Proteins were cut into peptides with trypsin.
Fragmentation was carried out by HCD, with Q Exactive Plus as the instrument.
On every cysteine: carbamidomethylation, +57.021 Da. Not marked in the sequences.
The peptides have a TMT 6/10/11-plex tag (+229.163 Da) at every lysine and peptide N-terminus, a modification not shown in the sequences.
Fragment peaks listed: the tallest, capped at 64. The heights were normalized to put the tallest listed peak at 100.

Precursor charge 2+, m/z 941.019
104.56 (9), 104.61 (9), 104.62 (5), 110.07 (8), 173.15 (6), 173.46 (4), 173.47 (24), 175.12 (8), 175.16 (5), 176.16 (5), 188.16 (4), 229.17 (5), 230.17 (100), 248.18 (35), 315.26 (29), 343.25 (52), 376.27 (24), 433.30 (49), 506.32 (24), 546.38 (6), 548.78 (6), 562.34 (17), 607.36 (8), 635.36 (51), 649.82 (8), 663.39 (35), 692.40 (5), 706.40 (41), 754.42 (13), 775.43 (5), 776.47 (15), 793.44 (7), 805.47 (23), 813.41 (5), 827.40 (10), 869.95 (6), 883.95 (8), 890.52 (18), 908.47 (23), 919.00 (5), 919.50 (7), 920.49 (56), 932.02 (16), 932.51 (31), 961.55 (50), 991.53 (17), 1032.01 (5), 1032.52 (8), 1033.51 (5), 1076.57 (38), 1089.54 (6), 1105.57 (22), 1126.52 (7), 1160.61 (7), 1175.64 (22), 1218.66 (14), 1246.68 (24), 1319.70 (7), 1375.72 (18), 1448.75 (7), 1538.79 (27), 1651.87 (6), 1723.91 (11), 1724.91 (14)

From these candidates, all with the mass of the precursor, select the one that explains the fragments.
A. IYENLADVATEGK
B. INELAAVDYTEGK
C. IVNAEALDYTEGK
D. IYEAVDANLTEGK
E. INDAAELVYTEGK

D
Count the b and y ions that match: 13 for A, 9 for B, 9 for C, 23 for D and 9 for E.

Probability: 99%
Marked peaks:
| m/z | ion |
|---|---|
| 230.17 | tag ion |
| 315.26 | a1 |
| 343.25 | b1 |
| 376.27 | y1 |
| 433.30 | y2 |
| 506.32 | b2 |
| 562.34 | y3 |
| 607.36 | a3 |
| 635.36 | b3 |
| 663.39 | y4 |
| 706.40 | b4 |
| 776.47 | y5 |
| 805.47 | b5 |
| 890.52 | y6 |
| 920.49 | b6 |
| 932.02 | precursor-H2O^2 |
| 932.51 | precursor-NH3^2 |
| 961.55 | y7 |
| 991.53 | b7 |
| 1076.57 | y8 |
| 1105.57 | b8 |
| 1175.64 | y9 |
| 1218.66 | b9 |
| 1246.68 | y10 |
| 1319.70 | b10 |
| 1375.72 | y11 |
| 1448.75 | b11 |
| 1538.79 | y12 |